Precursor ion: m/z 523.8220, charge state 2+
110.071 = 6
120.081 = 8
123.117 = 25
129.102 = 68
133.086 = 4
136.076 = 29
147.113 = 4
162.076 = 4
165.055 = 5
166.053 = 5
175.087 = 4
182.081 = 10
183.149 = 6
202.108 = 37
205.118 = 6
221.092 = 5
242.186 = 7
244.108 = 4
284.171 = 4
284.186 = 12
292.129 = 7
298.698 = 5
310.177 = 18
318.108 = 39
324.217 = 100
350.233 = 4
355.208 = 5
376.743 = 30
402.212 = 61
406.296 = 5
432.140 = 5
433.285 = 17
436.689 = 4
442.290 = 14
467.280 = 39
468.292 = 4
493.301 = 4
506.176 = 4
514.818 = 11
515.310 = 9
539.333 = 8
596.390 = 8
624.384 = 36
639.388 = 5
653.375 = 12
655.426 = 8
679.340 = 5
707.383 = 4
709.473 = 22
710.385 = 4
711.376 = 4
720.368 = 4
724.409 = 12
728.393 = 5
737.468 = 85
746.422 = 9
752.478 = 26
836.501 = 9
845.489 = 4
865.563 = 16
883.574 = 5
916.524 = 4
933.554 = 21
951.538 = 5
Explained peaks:
| m/z | ion |
|---|---|
| 182.08 | y1 |
| 310.18 | y2 |
| 836.50 | y7 |
| 933.55 | y8 |
| 467.28 | y8 2+ |
| 624.38 | b6 |
| 737.47 | b7 |
| 865.56 | b8 |
| 433.29 | b8 2+ |
| 916.52 | y8-NH3 |
| 183.15 | a2 |
| 596.39 | a6 |
| 709.47 | a7 |
| 514.82 | p-H2O 2+ |
| 515.31 | p-NH3 2+ |
| 136.08 | immonium Y |
Hits:
#1 LPSRGILKY [99%]
Modifications: none; Mass error: +1.0 ppm; Bond coverage: 5 of 8; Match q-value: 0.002; Protein match: Unconventional myosin-X (MYO10, Q9HD67); Species: Homo sapiens; Neutral mass: 1045.629 Da; Residues whose order the peaks leave open: S3-I6

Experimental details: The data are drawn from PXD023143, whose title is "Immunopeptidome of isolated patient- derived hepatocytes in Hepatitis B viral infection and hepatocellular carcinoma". Species sampled: Homo sapiens. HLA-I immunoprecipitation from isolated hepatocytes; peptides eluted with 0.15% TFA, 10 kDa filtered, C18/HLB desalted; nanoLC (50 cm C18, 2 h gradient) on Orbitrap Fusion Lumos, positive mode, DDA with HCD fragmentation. Sample conditions: extract: HLA-I bound peptides (immunoprecipitation). The workflow contained no protease digestion step. MS/MS on Orbitrap Fusion Lumos, fragmentation by HCD.